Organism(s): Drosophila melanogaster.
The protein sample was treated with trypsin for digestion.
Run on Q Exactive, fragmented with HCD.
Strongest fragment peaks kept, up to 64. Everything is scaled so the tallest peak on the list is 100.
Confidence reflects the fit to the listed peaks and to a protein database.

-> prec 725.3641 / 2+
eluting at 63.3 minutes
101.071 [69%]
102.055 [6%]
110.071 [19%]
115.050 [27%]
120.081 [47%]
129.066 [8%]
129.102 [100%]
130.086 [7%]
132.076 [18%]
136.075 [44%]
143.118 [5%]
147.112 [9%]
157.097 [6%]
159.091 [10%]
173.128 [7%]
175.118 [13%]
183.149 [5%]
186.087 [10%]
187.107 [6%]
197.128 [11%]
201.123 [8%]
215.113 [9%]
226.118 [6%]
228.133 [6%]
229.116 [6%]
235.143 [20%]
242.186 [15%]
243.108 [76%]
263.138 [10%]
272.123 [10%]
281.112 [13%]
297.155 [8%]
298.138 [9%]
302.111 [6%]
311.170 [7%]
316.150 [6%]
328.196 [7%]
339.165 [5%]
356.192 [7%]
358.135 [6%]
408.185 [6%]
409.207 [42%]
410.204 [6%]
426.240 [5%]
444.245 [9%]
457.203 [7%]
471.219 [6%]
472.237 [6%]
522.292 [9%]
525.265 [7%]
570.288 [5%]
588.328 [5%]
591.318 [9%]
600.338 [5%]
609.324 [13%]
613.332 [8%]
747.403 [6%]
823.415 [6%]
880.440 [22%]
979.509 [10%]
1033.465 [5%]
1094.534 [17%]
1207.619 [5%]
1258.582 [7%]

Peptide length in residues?
It has 14 residues.

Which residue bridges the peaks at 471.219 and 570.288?
Difference 99.069, in line with valine (V) (residue mass 99.068).

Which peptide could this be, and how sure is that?
#1 GGQIDVGVN[Deamidated]SIKFD - 98%

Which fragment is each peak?
101.071 Imm-Q, 115.050 b2, 120.081 Imm-F, 215.113 a3, 243.108 b3, 272.123 internal-DVG, 281.112 y2, 298.138 internal-N[Deamidated]SI-H2O, 316.150 internal-N[Deamidated]SI, 328.196 a4, 339.165 b4-NH3, 356.192 b4, 409.207 y3, 444.245 internal-N[Deamidated]SIK, 471.219 b5, 522.292 y4, 570.288 b6, 591.318 y5-H2O, 609.324 y5, 823.415 y7, 880.440 y8, 979.509 y9, 1094.534 y10, 1207.619 y11

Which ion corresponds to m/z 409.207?
The peak at m/z 409.207 belongs to y3, i.e. the last 3 residues (KFD), charge 1+.

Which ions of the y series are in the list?
y2, y3, y4, y5, y7, y8, y9, y10 and y11.

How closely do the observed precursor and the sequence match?
Taking 725.3646 as the calculated m/z, the error equals -0.7 ppm.

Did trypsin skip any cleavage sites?
Cleavage was missed after K12, for a total of 1.